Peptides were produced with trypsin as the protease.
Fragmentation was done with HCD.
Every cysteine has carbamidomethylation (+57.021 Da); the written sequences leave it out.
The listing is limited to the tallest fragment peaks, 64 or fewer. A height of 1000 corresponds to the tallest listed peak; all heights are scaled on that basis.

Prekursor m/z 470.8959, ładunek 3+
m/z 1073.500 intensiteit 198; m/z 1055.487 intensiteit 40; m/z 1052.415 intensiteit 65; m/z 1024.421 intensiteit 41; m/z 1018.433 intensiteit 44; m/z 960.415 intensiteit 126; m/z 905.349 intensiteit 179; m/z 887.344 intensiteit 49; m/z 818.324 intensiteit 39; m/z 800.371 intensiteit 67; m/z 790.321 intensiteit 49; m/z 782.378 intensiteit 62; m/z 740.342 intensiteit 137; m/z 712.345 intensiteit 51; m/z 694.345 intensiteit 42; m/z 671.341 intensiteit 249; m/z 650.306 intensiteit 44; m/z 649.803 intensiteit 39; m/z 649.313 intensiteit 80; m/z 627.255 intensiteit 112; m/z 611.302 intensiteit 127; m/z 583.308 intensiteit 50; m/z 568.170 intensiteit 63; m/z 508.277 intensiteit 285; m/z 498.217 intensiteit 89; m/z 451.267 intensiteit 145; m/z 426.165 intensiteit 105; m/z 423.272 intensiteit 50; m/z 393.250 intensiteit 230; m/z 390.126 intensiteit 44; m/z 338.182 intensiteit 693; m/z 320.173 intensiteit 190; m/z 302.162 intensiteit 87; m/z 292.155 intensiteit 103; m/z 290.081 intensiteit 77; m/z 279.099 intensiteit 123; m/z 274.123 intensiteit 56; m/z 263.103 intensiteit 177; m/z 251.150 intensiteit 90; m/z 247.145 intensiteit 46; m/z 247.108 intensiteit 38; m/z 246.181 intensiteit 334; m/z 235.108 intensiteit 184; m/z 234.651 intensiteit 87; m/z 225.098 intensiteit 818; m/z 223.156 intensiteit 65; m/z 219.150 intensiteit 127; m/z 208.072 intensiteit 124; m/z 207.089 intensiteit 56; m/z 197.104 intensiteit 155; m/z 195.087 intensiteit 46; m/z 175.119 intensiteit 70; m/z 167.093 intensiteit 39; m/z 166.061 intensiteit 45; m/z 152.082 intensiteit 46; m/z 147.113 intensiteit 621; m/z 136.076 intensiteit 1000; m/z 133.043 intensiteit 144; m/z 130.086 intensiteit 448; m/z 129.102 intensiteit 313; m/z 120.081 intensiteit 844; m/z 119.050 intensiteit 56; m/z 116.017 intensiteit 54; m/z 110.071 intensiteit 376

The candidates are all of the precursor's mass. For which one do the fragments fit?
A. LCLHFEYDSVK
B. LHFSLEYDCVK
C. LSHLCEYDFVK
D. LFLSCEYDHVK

LSHLCEYDFVK, option C. Matching the b and y ions to the spectrum gives 7 for A, 3 for B, 12 for C and 2 for D.

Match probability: 0.99
Marked peaks:
136.076 → Imm-Y
120.081 → Imm-F
225.098 → int. SH
338.182 → b3
147.113 → y1
130.086 → y1-17
110.071 → Imm-H
246.181 → y2
129.102 → y1-18
508.277 → y4
671.341 → y5
393.250 → y3
1073.500 → y8
320.173 → b3-18
235.108 → int. DF-28
263.103 → int. DF
197.104 → int. SH-28
451.267 → b4
133.043 → Imm-C(cam)
740.342 → b6
219.150 → int. FV-28
611.302 → b5
960.415 → y7
279.099 → int. YD
426.165 → int. YDF
251.150 → int. HL
498.217 → int. SHLC
290.081 → int. CE
223.156 → int. HL-28
568.170 → int. CEYD
782.378 → y6-18
274.123 → int. LC
207.089 → int. SH-18
712.345 → a6
423.272 → a4
247.145 → int. FV
1018.433 → b8
1055.487 → y8-18